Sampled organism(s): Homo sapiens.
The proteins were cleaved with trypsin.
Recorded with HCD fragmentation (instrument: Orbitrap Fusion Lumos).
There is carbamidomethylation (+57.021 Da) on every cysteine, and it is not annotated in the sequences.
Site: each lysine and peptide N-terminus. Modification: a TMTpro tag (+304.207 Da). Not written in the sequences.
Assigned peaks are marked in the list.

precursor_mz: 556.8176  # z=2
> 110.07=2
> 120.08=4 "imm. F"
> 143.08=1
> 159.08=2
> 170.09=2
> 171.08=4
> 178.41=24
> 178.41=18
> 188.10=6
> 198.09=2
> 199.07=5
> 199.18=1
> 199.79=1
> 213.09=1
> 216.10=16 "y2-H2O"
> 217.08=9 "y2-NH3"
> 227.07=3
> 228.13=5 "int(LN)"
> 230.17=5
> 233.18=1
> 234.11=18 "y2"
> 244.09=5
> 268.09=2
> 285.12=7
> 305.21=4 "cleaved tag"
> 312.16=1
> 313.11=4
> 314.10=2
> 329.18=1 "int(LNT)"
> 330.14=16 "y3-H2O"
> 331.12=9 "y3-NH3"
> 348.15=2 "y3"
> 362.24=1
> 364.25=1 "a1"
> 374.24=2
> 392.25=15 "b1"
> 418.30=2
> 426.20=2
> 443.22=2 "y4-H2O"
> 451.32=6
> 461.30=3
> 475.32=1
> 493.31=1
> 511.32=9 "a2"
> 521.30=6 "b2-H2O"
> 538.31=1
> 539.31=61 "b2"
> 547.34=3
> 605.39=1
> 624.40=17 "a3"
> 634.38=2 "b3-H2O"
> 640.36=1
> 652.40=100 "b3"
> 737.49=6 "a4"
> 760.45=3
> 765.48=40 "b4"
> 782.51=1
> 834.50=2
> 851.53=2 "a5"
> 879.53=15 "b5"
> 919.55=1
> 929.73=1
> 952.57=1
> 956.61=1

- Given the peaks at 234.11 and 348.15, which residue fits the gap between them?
  For a gap of 114.04, the match is asparagine (N), with residue mass 114.04.

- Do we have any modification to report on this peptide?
  Nope.

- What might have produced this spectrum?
  SFLLNTN
Assignment confidence: very likely

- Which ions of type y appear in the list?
  y2 and y3.

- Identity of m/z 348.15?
  The ion y3 accounts for m/z 348.15: the last 3 residues (NTN), charge 1+.